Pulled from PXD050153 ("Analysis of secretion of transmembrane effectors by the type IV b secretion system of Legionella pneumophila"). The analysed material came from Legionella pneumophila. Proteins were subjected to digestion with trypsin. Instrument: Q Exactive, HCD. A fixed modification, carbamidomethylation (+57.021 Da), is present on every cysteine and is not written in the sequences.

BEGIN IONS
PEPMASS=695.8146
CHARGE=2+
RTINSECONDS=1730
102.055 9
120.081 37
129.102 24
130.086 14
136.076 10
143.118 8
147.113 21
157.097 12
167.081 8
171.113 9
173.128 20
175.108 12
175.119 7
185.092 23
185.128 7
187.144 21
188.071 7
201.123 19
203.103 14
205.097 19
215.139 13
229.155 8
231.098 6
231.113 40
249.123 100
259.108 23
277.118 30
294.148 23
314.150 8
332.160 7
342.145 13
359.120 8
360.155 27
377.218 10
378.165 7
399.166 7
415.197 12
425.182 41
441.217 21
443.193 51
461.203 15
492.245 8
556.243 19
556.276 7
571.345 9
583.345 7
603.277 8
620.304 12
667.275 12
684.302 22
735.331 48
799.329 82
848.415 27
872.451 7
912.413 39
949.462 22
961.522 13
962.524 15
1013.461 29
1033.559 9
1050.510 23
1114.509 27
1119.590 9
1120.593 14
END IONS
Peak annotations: 147.113: y(1), 294.148: y(2), 441.217: y(3), 556.243: y(4), 684.302: y(5), 799.329: y(6), 912.413: y(7), 1013.461: y(8), 1114.509: y(9), 277.118: b(2), 378.165: b(3), 129.102: y(1)-H2O, 130.086: y(1)-NH3, 377.218: y(3)-CH4SO, 492.245: y(4)-CH4SO, 620.304: y(5)-CH4SO, 667.275: y(5)-NH3, 735.331: y(6)-CH4SO, 848.415: y(7)-CH4SO, 949.462: y(8)-CH4SO, 1050.510: y(9)-CH4SO, 259.108: b(2)-H2O, 360.155: b(3)-H2O, 461.203: b(4)-H2O, 102.055: a(1), 249.123: a(2), 175.108: int TT-CO, 185.092: int TT-H2O, 187.144: int TL-CO, 203.103: int TT, 215.139: int TL, 359.120: int DQD, 120.081: imm F
Suggested sequence: EFTTLDQDFM(ox)K
Estimated probability: 99%
Modifications: oxidation on M10
Precursor error: +1.7 ppm
Protein match: ATP-binding cassette domain-containing protein (JBJ86_09740, A0AAN5T110)
Position in protein: 109-119
Species: Legionella pneumophila
Residues whose order the peaks leave open: E1-F2